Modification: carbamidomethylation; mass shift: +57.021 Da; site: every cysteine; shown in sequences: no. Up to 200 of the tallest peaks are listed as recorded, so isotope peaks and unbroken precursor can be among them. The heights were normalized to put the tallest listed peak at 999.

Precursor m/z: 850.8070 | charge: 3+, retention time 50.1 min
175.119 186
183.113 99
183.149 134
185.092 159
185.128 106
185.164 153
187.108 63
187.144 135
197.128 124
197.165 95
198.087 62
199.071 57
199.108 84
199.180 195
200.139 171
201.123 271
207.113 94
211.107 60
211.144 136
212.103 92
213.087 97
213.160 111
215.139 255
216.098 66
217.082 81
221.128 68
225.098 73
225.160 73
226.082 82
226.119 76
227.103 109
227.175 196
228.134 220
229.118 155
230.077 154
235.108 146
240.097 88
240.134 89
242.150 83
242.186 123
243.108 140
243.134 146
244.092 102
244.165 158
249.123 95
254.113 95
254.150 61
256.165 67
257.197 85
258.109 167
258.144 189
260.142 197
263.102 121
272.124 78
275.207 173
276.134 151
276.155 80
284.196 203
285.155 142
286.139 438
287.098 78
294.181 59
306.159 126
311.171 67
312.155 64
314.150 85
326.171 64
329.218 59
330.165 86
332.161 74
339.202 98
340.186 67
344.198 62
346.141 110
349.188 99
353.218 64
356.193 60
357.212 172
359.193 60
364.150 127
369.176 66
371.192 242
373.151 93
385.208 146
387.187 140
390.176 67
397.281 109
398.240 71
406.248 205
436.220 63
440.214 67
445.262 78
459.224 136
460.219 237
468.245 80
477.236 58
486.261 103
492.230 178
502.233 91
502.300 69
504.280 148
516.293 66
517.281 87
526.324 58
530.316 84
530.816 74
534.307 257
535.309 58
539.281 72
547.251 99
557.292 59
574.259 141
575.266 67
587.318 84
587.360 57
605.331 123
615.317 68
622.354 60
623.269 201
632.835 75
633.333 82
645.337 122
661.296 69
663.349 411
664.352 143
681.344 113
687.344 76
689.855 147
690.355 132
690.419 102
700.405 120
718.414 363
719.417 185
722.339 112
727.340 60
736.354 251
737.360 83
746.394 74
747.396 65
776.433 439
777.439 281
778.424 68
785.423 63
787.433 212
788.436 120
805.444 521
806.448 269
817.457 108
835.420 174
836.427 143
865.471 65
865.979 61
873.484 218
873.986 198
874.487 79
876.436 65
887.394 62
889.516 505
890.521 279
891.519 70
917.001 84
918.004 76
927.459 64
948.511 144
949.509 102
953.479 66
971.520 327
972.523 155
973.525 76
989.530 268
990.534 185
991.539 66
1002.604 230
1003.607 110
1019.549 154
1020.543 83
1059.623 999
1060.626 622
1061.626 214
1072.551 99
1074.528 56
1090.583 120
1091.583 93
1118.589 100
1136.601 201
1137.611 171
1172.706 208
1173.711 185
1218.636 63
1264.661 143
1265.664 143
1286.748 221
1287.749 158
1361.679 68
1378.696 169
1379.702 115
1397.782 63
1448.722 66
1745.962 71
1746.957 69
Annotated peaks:
| m/z | ion |
|---|---|
| 1059.623 | y(9)+ |
| 1060.626 | y(9)+ isotope |
| 805.444 | b(7)+ |
| 889.516 | y(7)+ |
| 776.433 | y(6)+ |
| 663.349 | y(5)+ |
| 718.414 | b(6)+ |
| 971.520 | b(9)-H2O+ |
| 777.439 | y(6)+ isotope |
| 890.521 | y(7)+ isotope |
| 201.123 | LS internal |
| 806.448 | b(7)+ isotope |
| 989.530 | b(9)+ |
| 534.307 | y(4)+ |
| 215.139 | TL internal |
| 371.192 | IEQ internal |
| 460.219 | PSFQ internal |
| 1002.604 | y(8)+ |
| 1286.748 | y(11)+ |
| 228.134 | NL internal |
| 873.484 | y(15)++ |
| 1061.626 | y(9)+ 2nd isotope |
| 787.433 | b(7)-H2O+ |
| 1172.706 | y(10)+ |
| 406.248 | y(3)+ |
| 284.196 | LGL internal |
| 1136.601 | b(10)+ |
| 873.986 | y(15)++ isotope |
| 260.142 | MK internal |
| 227.175 | LL internal |
| 199.180 | LL-CO internal |
| 990.534 | b(9)+ isotope |
| 1173.711 | y(10)+ isotope |
| 719.417 | b(6)+ isotope |
| 275.207 | y(2)+ |
| 357.212 | b(3)+ |
| 200.139 | NL-CO internal |
| 1137.611 | b(10)+ isotope |
| 1378.696 | b(12)+ |
| 258.109 | EQ internal |
| 185.092 | SP internal |
| 1287.749 | y(11)+ isotope |
| 972.523 | b(9)-H2O+ isotope |
| 229.118 | LD internal |
| 276.134 | FQ internal |
| 504.280 | b(4)+ |
| 689.855 | b(12)++ |
| 235.108 | SF internal |
| 243.134 | IE internal |
| 385.208 | LSPS internal |
| 664.352 | y(5)+ isotope |
| 1264.661 | b(11)+ |
| 1265.664 | b(11)+ isotope |
| 285.155 | NLG internal |
| 574.259 | PSFQN internal |
| 243.108 | QN internal |
| 187.144 | TL-CO internal |
| 690.355 | b(12)++ isotope |
| 364.150 | DFT internal |
| 197.128 | TL-H2O internal |
| 605.331 | b(5)+ |
| 242.186 | b(2)+ |
| 645.337 | y(5)-H2O+ |
| 263.102 | DF internal |
| 788.436 | b(7)-H2O+ isotope |
| 700.405 | b(6)-H2O+ |
| 1379.702 | b(12)+ isotope |
| 681.344 | b(12)-NH3++ |
| 1003.607 | y(8)+ isotope |
| 346.141 | DFT-H2O internal |
| 397.281 | LGLL internal |
| 486.261 | b(9)-H2O++ |
| 690.419 | a(6)+ |
| 1118.589 | b(10)-H2O+ |
| 183.113 | LS-H2O internal |
| 339.202 | b(3)-H2O+ |
| 254.113 | SPS-H2O internal |
| 249.123 | FT internal |
| 207.113 | SF-CO internal |
| 502.233 | IEQM internal |
| 240.097 | EQ-H2O internal |
| 517.281 | y(4)-NH3+ |
| 314.150 | PSF-H2O internal |
| 257.197 | y(2)-H2O+ |
| 530.316 | y(9)++ |
| 587.318 | b(5)-H2O+ |
| 917.001 | y(16)++ |
| 633.333 | b(11)++ isotope |
| 874.487 | y(15)++ 2nd isotope |
| 272.124 | SPS internal |
| 445.262 | y(7)++ |
| 687.344 | PSFQNL internal |
| 973.525 | b(9)-H2O+ 2nd isotope |
| 632.835 | b(11)++ |
| 530.816 | y(9)++ isotope |
| 332.161 | PSF internal |
| 746.394 | b(13)++ |
| 225.160 | b(2)-NH3+ |
| 1745.962 | y(15)+ |
| 398.240 | NLGL internal |
| 891.519 | y(7)+ 2nd isotope |
| 1746.957 | y(15)+ isotope |
| 1361.679 | b(12)-NH3+ |
| 221.128 | FT-CO internal |
| 390.176 | FQN internal |
| 340.186 | b(3)-NH3+ |
| 575.266 | PSFQN internal isotope |
| 516.293 | y(4)-H2O+ |
| 991.539 | b(9)+ 2nd isotope |
| 1397.782 | y(12)-NH3+ |
| 356.193 | QNL internal |
| 329.218 | a(3)+ |
| 535.309 | y(4)+ isotope |
| 477.236 | LDFT internal |
Top hit: KLDFTLSPSFQNLGLLIEQMKK, 0.99
Mods: none | Molecular formula: C117H192N28O33S | Theoretical neutral mass: 2549.3927 Da | Precursor mass error: +2.5 ppm | Share of listed intensity explained: 69% | Bonds covered: 18 of 21 | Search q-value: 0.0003 | Precursor neutral mass: 2549.399 Da | Stretches of unproven order: K1-L2, P8-S9

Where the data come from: Digested with trypsin. The instrument in this experiment was Q Exactive; ions were fragmented by HCD.